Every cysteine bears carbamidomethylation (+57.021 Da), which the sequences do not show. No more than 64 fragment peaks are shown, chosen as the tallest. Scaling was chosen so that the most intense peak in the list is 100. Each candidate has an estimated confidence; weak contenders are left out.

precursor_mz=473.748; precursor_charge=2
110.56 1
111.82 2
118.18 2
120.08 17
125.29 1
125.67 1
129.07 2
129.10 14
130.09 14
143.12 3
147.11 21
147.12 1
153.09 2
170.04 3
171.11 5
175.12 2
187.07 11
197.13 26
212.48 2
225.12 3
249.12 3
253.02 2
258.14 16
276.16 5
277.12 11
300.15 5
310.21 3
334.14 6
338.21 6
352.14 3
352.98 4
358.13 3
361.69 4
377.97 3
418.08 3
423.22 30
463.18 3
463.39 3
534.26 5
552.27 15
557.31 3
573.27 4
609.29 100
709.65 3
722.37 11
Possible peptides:
* [-17.0265]-QLLGEFEK (confident, 99%)
Molecular formula: C44H67N9O14 | Calculated monoisotopic mass: 945.4807 Da | Matched intensity: 87% | Protein: Protein OS-9 (OS9, Q13438) | Location: 431-438 | Organism: Homo sapiens | Precursor neutral mass: 945.481 Da | Residues whose order the peaks leave open: Q1-L2
Annotated peaks:
147.11,y1
276.16,y2
423.22,y3
552.27,y4
609.29,y5
722.37,y6
361.69,y6^2+
225.12,b2
338.21,b3
129.10,y1-18
130.09,y1-17
258.14,y2-18
534.26,y4-18
197.13,a2
310.21,a3
143.12,internal LG-28
171.11,internal LG
187.07,internal GE
249.12,internal EF-28
277.12,internal EF
300.15,internal LGE
334.14,internal GEF
463.18,internal GEFE
120.08,immonium F

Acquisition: The sample derives from Homo sapiens. For digestion, trypsin was used. Fragmentation was carried out by HCD.